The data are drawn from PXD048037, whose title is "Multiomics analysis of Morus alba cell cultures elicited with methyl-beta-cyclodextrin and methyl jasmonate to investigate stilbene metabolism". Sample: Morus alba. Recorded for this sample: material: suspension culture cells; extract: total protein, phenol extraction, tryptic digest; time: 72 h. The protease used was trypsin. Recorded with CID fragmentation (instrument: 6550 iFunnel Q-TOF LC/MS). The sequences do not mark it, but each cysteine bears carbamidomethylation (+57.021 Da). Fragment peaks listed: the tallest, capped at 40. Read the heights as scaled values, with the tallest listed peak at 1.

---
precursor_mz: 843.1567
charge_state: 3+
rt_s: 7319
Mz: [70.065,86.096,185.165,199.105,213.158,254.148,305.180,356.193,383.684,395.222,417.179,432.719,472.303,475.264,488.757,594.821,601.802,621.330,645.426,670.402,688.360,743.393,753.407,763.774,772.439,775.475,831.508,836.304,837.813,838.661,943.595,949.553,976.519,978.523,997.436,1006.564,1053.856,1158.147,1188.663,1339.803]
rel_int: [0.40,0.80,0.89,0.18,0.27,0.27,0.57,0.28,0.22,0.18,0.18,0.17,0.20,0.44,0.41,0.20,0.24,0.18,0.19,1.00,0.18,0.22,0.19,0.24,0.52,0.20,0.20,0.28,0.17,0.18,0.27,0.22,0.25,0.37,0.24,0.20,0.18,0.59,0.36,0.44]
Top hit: VLPAAKPDGEPLPEGLLWLLLTGK (60%); something else (40%)
Precursor neutral mass: 2526.448 Da
Annotation: imm P 70.065; imm L/I 86.096; a(2) 185.165; b(2) 213.158; y(3) 305.180; y(8)²⁺ 472.303; y(12)²⁺ 670.402; y(22)³⁺ 772.439; y(14)²⁺ 775.475; y(8) 943.595; b(10) 978.523; y(22)²⁺ 1158.147; b(12) 1188.663; y(12) 1339.803